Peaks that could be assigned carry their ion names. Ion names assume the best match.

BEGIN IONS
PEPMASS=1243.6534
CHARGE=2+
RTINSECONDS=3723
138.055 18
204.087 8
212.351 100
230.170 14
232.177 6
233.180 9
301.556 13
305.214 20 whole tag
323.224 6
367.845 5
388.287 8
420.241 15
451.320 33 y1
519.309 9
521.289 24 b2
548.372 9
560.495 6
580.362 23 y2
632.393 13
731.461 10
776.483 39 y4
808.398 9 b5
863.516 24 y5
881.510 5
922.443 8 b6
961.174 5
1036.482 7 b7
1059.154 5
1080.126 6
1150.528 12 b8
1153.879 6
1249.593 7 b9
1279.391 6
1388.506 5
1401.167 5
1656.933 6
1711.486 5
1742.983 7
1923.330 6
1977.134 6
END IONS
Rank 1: [TMTpro]-TDTGENNNVFNLSPVEK[TMTpro] (confidence 0.98)
Chemical formula: C95[13C]14H174N24[15N]4O37 | Intensity explained: 39% | Bonds covered: 10 of 16 | Source protein: Phosphatidylinositol transfer protein, membrane-associated 2 (Pitpnm2, A0A8I6AUE0) | Protein positions: 117-133 | Neutral mass: 2485.292 Da | Order taken from the database: T1-D2, T3-E5, F10-L12, P14-V15

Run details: The sample under study is from Rattus norvegicus. Experimental condition: material: whole brain. Enzyme: trypsin. Which instrument and fragmentation? Orbitrap Fusion and HCD.